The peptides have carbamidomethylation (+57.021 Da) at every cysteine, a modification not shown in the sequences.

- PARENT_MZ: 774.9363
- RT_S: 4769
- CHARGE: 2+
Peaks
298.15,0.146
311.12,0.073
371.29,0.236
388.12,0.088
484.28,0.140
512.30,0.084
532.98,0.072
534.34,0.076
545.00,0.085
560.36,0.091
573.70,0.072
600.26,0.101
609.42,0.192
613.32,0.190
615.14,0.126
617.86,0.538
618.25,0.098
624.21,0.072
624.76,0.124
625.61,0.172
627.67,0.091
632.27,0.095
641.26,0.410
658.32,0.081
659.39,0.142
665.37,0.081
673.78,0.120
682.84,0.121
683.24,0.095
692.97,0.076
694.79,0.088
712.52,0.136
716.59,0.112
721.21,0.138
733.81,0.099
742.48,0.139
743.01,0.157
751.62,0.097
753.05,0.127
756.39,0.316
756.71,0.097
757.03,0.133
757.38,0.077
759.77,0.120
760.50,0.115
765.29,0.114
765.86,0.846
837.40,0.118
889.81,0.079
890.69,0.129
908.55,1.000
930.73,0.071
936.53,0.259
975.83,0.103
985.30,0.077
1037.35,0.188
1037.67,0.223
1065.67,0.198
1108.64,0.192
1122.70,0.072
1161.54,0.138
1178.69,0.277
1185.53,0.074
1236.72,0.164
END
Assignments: 371.29 (y3 +PVR), 712.52 (y6 +VEL), 908.55 (y8 +PV), 1037.67 (y9 +E), 1108.64 (y10 +A), 1236.72 (y11 +Q), 512.30 (b5), 641.26 (b6 +E), 837.40 (b8 +PV), 936.53 (b9 +V), 1065.67 (b10 +E), 1178.69 (b11 +L), 624.21 (b6-NH3), 1161.54 (b11-NH3), 484.28 (y4 or a5), 613.32 (y5 or a6), 765.86 (parent-H2O++)
Putative peptide: LAQQAEPVVELPVR
Confidence: very high
Next best: none
Modifications: none
Formula: C69H117N19O21
Precursor error: -5.9 ppm
Matched intensity: 45%
Cleavages seen: 8 of 13
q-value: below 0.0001
Observed mass: 1547.858 Da

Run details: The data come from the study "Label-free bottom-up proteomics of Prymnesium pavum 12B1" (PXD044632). The analysed material came from Prymnesium parvum. Conditions of this sample: strain: 12B1; material: lyophilized cell pellet; extract: tryptic peptides (urea/SDS lysate). The digestion used trypsin. Instrument: Orbitrap Fusion, CID. The fragment scans are low resolution (about ±0.5 m/z).